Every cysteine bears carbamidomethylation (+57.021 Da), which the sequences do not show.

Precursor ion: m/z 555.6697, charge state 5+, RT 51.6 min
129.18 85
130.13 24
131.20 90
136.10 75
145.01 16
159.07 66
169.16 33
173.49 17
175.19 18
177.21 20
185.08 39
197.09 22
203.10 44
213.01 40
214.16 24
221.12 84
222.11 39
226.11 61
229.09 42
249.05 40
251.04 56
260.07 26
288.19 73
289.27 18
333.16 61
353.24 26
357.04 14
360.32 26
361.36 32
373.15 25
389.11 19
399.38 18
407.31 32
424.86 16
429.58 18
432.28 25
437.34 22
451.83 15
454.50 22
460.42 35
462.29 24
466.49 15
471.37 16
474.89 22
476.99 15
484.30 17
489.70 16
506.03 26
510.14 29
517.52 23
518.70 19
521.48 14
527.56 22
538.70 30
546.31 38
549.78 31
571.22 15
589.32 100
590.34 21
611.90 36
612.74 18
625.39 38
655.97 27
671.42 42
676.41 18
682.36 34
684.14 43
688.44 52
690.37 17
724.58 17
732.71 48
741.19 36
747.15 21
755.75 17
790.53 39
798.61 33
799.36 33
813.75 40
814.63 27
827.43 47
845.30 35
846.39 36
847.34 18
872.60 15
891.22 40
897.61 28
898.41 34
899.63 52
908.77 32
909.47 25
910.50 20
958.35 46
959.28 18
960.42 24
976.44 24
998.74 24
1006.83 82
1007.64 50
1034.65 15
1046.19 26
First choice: SATFMPKPVYGDNGSGMHVHQSIWK
Chance of being right: 0.99
Chemical formula: C124H184N34O35S2 | Explained intensity: 19% | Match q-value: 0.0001 | Protein match: Glutamine synthetase (glnA, A0A1S1P5A7) | Precursor neutral mass: 2773.312 Da | Residues the ladder does not order: S1-T3, M5-K7, Y10-D12, G14-M17, V19-I23, W24-K25
Matched peaks: 131.20 a2; 136.10 imm Y; 260.07 b3; 333.16 y2; 389.11 b4-H2O; 407.31 b4; 684.14 y12²⁺; 741.19 y13²⁺; 798.61 y14²⁺ or y6; 897.61 y7; 908.77 y16²⁺; 958.35 y17²⁺; 1006.83 y18²⁺; 1034.65 y8

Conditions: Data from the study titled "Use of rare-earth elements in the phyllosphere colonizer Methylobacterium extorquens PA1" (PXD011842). The specimen is from Methylorubrum extorquens PA1. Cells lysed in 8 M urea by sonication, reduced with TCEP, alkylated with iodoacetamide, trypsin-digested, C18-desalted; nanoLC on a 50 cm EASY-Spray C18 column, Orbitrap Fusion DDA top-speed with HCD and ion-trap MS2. Experimental condition: strain: PA1; material: bacterial cells; setting: in planta (Arabidopsis thaliana phyllosphere). Proteolytic enzyme: trypsin. Which instrument and fragmentation? Orbitrap Fusion and HCD. Fragment tolerance: 0.5 m/z.